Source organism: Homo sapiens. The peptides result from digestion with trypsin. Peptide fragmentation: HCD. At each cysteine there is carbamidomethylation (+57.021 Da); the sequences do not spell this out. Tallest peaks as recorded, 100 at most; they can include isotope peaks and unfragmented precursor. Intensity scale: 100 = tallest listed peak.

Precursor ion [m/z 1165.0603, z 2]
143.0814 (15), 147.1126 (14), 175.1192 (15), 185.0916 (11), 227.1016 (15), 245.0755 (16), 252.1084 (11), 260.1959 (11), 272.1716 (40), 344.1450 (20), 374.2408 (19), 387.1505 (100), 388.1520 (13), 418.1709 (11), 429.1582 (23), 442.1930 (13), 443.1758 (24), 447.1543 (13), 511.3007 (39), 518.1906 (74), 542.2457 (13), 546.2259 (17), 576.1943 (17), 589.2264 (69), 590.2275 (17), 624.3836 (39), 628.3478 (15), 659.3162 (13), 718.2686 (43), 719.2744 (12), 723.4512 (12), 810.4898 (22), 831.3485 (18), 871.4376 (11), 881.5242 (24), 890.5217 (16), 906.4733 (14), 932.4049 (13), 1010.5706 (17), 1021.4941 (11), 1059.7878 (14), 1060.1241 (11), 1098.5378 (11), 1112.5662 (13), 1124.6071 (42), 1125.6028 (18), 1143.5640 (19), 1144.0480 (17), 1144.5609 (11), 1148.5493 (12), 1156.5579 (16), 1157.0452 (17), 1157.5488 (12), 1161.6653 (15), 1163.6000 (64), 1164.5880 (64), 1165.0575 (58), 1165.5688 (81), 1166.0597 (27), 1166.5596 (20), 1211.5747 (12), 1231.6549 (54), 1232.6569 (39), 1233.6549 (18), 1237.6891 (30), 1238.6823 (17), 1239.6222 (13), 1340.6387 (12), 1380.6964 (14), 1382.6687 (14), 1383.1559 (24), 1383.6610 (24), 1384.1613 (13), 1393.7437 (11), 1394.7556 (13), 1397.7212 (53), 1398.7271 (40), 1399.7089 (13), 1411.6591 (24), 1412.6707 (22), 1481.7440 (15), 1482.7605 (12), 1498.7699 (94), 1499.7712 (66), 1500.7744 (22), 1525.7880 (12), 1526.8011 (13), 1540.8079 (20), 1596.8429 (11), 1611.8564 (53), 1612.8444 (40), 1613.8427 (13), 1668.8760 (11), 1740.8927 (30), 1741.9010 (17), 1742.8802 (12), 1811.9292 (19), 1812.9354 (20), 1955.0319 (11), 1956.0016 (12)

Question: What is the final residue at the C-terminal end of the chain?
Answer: The residue is lysine (K).

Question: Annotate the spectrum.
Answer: 387.1505 = b(3), 1498.7699 = y(13), 1165.5688 = precursor(2+) isotope, 518.1906 = b(4), 589.2264 = b(5), 1499.7712 = y(13) isotope, 1165.0575 = precursor(2+), 1611.8564 = y(14), 1397.7212 = y(12), 718.2686 = b(6), 1124.6071 = y(10), 1398.7271 = y(12) isotope, 624.3836 = y(5), 511.3007 = y(4), 1740.8927 = y(15), 1237.6891 = y(11), 881.5242 = y(8), 1500.7744 = y(13) 2nd isotope, 810.4898 = y(7), 1812.9354 = y(16) isotope, 1811.9292 = y(16), 374.2408 = y(3), 831.3485 = b(7), 1125.6028 = y(10) isotope, 1741.9010 = y(15) isotope, 1238.6823 = y(11) isotope, 1010.5706 = y(9), 590.2275 = b(5) isotope, 1156.5579 = precursor-NH3(2+), 245.0755 = int ED, 1481.7440 = y(13)-NH3, 143.0814 = b(1), 147.1126 = y(1), 906.4733 = y(16)(2+), 1380.6964 = y(12)-NH3, 388.1520 = b(3) isotope, 932.4049 = b(8), 447.1543 = int EDMA, 723.4512 = y(6), 719.2744 = b(6) isotope, 252.1084 = int HN, 260.1959 = y(2)

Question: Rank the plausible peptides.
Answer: {"(carb)-VEDMAELTCLNEASVLHNLK": 0.99}

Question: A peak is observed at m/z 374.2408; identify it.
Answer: That peak, m/z 374.2408, is y(3): the last 3 residues (NLK), charge 1+.

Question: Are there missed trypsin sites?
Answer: It has none.

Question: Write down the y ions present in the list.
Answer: y1, y2, y3, y4, y5, y6, y7, y8, y9, y10, y11, y12, y13, y14, y15 and y16.

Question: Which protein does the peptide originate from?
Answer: Myosin-10 (MYH10, P35580), residues 87 to 106 (not unique: other genes encoding it, 1).